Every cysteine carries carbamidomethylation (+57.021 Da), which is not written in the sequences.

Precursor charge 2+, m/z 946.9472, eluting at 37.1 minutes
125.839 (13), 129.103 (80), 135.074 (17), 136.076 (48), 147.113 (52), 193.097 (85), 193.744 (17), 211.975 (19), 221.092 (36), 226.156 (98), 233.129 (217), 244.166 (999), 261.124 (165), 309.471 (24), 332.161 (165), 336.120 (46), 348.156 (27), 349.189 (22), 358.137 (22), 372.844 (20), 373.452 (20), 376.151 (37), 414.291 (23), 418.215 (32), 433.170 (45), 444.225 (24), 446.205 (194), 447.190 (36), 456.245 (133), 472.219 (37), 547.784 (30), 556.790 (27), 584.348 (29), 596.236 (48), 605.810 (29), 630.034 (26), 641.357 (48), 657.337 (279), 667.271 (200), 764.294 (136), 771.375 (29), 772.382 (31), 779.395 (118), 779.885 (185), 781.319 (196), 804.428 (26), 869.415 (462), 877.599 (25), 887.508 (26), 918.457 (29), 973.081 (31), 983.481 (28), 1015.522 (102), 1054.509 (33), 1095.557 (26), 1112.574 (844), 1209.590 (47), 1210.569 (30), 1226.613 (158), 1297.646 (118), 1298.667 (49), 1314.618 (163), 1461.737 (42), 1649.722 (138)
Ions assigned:
147.113: y1
244.166: y2
456.245: y4
584.348: y5
641.357: y6
804.428: y7
918.457: y8
1015.522: y9
1112.574: y10
556.790: y10(2+)
1226.613: y11
1297.646: y12
779.395: y14(2+)
221.092: b2
336.120: b3
433.170: b4
596.236: b5
667.271: b6
781.319: b7
1649.722: b15
129.103: y1-H2O
226.156: y2-H2O
1095.557: y10-NH3
547.784: y10-H2O(2+)
1209.590: y11-NH3
764.294: b7-NH3
193.097: a2
233.129: int PY-CO
261.124: int PY
332.161: int PYA
349.189: int YGK
376.151: int YDP
446.205: int PYAN
447.190: int DPYA
472.219: int PPNY
657.337: int PPNYGK
136.076: Imm-Y
ID: GYDPYANPPNYGKPDPK (prob. 0.99)
Modifications: none
Chemical formula: C87H121N21O27
Error: +3.0 ppm
Matched intensity: 78%
From protein: Protein-tyrosine sulfotransferase 1 (TPST1, O60507)
Species: Homo sapiens
Order not fixed by the main ion series: G1-Y2, P14-D15

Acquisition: The sample originates from Homo sapiens. Fragmentation by HCD.